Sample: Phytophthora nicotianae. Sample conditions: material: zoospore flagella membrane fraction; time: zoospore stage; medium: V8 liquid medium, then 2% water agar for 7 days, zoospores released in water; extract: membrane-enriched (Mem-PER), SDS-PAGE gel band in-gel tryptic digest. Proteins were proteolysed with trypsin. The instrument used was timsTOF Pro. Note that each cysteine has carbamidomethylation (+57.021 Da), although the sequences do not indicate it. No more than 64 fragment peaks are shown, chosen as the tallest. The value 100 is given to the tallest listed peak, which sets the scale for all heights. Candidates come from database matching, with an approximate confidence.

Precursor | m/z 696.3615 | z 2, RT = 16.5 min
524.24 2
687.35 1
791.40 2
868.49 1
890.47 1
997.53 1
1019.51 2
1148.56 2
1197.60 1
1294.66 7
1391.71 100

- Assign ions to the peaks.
  868.49: y8; 997.53: y9 +E; 1197.60: y11 +EA; 1294.66: y12 +P; 524.24: b5; 791.40: b8 +PVA; 890.47: b9 +V; 1019.51: b10 +E; 1148.56: b11 +E; 687.35: prec-H2O++; 1391.71: prec

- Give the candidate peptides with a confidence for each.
  PPEAEPVAVEEPK - 99%

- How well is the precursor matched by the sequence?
  The calculated m/z equals 696.3563; accordingly, the error equals +7.5 ppm.

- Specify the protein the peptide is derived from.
  PX domain-containing protein (L917_00637, W2M056), residues 78 to 90 (other genes whose proteins hold it: 3).

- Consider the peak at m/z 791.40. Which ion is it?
  mz=791.40; ion=b8; description=the first 8 residues (PPEAEPVA), charge 1+